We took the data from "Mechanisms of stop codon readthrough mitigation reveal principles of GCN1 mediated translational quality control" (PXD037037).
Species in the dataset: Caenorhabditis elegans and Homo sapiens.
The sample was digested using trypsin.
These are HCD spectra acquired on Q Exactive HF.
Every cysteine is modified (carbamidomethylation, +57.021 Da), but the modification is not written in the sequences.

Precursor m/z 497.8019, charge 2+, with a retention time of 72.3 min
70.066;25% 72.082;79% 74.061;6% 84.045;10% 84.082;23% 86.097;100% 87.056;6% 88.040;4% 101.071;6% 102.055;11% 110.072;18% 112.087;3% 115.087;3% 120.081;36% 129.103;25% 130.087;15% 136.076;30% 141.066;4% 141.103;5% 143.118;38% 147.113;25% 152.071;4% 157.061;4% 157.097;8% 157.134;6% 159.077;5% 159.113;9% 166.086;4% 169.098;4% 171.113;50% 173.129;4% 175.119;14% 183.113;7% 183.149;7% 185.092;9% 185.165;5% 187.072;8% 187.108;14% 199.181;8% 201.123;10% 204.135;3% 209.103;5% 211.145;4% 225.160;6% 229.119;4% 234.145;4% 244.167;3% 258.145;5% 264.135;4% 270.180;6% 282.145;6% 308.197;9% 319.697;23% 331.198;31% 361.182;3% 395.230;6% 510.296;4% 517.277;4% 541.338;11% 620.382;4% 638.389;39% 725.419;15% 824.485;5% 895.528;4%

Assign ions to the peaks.
147.113 [y1 +K], 234.145 [y2 +S], 331.198 [y3 +P], 541.338 [y5 +PL], 638.389 [y6 +P], 319.697 [y6^2+], 725.419 [y7 +S], 824.485 [y8 +V], 895.528 [y9 +A], 171.113 [b2 +VA], 270.180 [b3 +V], 129.103 [y1-18], 130.087 [y1-17], 620.382 [y6-18], 143.118 [a2], 157.097 [internal SP-28], 159.113 [internal VS-28], 169.098 [internal VS-18], 183.149 [internal PL-28], 185.092 [internal SP], 187.108 [internal VS], 211.145 [internal PL], 258.145 [internal AVS], 264.135 [internal SPP-18], 282.145 [internal SPP], 308.197 [internal PPL], 395.230 [internal SPPL], 70.066 [imm(P)], 72.082 [imm(V)], 84.082 [imm(K-17)], 86.097 [imm(L/I)]

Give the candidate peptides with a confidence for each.
VAVSPPLPSK
Confidence: almost certain
Other possibilities: none

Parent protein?
Uncharacterized protein (CELE_W05B5.1, F5GUH2, Caenorhabditis elegans), residues 84 to 93.